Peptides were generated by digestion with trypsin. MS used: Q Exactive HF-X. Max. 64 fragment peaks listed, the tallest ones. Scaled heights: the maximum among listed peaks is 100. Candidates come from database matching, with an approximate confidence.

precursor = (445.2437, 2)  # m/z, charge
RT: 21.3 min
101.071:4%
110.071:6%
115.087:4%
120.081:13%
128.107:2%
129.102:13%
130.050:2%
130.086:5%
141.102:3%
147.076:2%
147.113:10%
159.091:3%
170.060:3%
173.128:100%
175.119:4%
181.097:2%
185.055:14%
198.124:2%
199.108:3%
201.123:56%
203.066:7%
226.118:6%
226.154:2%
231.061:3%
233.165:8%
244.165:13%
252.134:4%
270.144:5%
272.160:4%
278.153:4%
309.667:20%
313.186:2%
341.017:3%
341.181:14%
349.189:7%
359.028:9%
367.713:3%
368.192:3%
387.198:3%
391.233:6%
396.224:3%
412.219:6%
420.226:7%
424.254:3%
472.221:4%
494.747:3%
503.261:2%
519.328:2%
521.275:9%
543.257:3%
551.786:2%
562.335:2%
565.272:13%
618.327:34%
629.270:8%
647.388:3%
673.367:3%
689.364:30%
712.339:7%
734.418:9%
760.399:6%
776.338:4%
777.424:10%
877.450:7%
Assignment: SLAPTAAMK - near certain, 99%
PTMs: none | Elemental formula: C38H68N10O12S | Theoretical neutral mass: 888.4739 Da | Bonds covered: 7 of 8 | Observed mass: 888.473 Da | Stretches of unproven order: S1-L2
What each peak is:
y1-H2O: 129.102
y1-NH3: 130.086
y1: 147.113
a2: 173.128
internal PT-H2O: 181.097
internal PT: 199.108
b2: 201.123
a3: 244.165
y5-H2O++: 252.134
internal APT: 270.144
b3: 272.160
y2: 278.153
y6++: 309.667
internal APTA: 341.181
y3: 349.189
y4: 420.226
internal PTAAM: 472.221
y5-H2O: 503.261
y5: 521.275
y6: 618.327
y7: 689.364